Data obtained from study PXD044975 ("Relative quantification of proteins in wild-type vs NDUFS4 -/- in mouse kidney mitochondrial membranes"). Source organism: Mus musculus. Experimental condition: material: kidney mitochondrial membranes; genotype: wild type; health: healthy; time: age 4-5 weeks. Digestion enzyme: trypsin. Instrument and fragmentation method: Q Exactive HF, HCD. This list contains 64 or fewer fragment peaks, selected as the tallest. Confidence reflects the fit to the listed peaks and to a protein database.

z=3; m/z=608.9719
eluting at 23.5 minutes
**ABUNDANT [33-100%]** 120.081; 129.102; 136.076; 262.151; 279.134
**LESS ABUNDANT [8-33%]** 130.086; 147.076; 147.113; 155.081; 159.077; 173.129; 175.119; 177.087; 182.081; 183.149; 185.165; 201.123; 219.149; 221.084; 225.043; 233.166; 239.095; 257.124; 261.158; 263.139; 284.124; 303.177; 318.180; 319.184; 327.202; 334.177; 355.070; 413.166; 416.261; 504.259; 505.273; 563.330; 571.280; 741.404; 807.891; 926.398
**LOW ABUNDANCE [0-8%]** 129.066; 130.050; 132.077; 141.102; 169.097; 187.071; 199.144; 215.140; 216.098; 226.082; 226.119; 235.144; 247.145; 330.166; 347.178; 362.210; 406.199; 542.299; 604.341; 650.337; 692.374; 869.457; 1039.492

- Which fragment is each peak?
  175.12 → y1
262.15 → y2
505.27 → y4
604.34 → y5
741.40 → y6
869.46 → y7
542.30 → y9 2+
650.34 → y11 2+
807.89 → y14 2+
571.28 → y15 3+
183.15 → a2

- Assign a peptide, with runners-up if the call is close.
  IPGEETDTIQHVKDSR [99%]